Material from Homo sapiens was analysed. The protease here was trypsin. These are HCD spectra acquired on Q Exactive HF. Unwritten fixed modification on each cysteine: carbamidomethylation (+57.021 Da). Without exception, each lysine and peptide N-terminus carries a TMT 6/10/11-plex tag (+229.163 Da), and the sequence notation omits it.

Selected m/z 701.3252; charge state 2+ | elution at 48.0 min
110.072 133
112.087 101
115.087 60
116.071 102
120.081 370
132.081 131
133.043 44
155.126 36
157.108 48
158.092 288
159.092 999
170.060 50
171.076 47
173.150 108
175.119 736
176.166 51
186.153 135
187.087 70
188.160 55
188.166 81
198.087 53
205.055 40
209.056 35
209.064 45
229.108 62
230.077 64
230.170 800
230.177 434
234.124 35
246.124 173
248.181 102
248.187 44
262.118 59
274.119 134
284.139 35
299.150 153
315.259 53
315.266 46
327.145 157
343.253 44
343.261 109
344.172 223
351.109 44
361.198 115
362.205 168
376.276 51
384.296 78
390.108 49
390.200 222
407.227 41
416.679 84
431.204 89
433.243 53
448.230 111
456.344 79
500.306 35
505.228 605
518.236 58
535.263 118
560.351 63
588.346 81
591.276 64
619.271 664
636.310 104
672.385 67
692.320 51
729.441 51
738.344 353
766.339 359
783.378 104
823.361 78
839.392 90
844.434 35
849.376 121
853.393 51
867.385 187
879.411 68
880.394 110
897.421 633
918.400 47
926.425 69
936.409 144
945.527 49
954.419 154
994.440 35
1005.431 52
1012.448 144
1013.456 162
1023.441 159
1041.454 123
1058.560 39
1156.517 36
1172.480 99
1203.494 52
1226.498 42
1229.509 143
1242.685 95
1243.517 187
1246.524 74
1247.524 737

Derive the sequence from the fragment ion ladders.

Charge 2+ and m/z 701.3252 put the neutral mass of the precursor at 1400.636 Da.

From the C-terminus, the y series, with water plus one proton (19.018) as its origin:
y1 175.119: +156.101 = R
y2 361.198: +186.079 = W
y3 448.230: +87.032 = S
y4 535.263: +87.033 = S
y5 636.310: +101.047 = T
y6 783.378: +147.068 = F
y7 897.421: +114.043 = N
y8 1012.448: +115.027 = D
From the last y ion to the intact peptide (MH+): 389.20 = C(+57.02) with the terminal +229.16

b series, N-terminal residue first, counted from a proton (1.007):
b1 390.200: +389.193 = C(+57.02) with the terminal +229.16
b2 505.228: +115.028 = D
b3 619.271: +114.043 = N
b4 766.339: +147.068 = F
b5 867.385: +101.046 = T
b6 954.419: +87.034 = S
b7 1041.454: +87.035 = S
MH+ less water exceeds the last b ion by 342.18, corresponding to a gap that could be R + W

The peptide matched here is CDNFTSSWR; its mass is calculated as 1400.635 Da.

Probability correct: 0.99
Ion assignments: y1 at 175.119, y2 at 361.198, y3 at 448.230, y4 at 535.263, y5 at 636.310, y6 at 783.378, y7 at 897.421, y8 at 1012.448, b1 at 390.200, b2 at 505.228, b3 at 619.271, b4 at 766.339, b5 at 867.385, b6 at 954.419, b7 at 1041.454, y1-H2O at 157.108, y1-NH3 at 158.092, y2-NH3 at 344.172, y3-NH3 at 431.204, y4-NH3 at 518.236, y7-H2O at 879.411, y7-NH3 at 880.394, y8-H2O at 994.440, b5-H2O at 849.376, b6-H2O at 936.409, b7-H2O at 1023.441, a1 at 362.205, a3 at 591.276, a4 at 738.344, a5 at 839.392, a6 at 926.425, a7 at 1013.456, parent-H2O++ at 692.320, int(DN) at 230.077, int(NF-CO) at 234.124, int(SW-CO) at 246.124, int(NF) at 262.118, int(SW) at 274.119, immonium R-NH3 at 112.087, immonium F at 120.081, immonium C(cam) at 133.043, immonium W at 159.092, intact tag at 230.170